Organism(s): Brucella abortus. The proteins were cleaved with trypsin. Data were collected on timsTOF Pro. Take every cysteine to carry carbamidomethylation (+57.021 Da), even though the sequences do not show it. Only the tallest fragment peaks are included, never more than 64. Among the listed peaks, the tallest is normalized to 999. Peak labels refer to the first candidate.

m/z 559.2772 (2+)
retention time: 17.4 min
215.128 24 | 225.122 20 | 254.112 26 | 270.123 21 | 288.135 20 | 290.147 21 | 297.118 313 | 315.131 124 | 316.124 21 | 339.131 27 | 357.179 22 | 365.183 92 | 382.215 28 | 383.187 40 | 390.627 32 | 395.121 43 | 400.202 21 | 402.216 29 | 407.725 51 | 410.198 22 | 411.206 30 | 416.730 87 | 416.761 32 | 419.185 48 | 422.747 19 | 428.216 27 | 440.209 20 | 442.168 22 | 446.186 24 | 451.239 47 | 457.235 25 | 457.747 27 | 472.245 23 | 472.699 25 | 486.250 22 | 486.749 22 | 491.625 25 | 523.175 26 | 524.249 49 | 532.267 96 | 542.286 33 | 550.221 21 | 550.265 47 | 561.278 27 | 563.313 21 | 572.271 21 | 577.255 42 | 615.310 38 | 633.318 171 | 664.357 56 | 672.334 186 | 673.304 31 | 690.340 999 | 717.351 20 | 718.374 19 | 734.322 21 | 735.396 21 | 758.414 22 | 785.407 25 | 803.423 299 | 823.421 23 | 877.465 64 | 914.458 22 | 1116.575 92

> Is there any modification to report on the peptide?
No, nothing to report.

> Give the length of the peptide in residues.
10 residues in total.

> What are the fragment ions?
290.147 → y2
419.185 → y3
532.267 → y4
633.318 → y5
690.340 → y6
803.423 → y7
402.216 → y7 2+
315.131 → b3
428.216 → b4
615.310 → y5-H2O
672.334 → y6-H2O
673.304 → y6-NH3
785.407 → y7-H2O
914.458 → y8-NH3
457.235 → y8-H2O 2+
486.250 → y9-NH3 2+
297.118 → b3-H2O
410.198 → b4-H2O
550.265 → p-H2O 2+
486.749 → y9-NH3 2+ iso1

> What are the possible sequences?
{"EGQIGTIEDR": 0.99}

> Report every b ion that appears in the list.
b3 and b4.

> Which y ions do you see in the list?
y2, y3, y4, y5, y6 and y7.

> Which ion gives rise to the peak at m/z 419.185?
m/z 419.185: y3, the last 3 residues (EDR), charge 1+.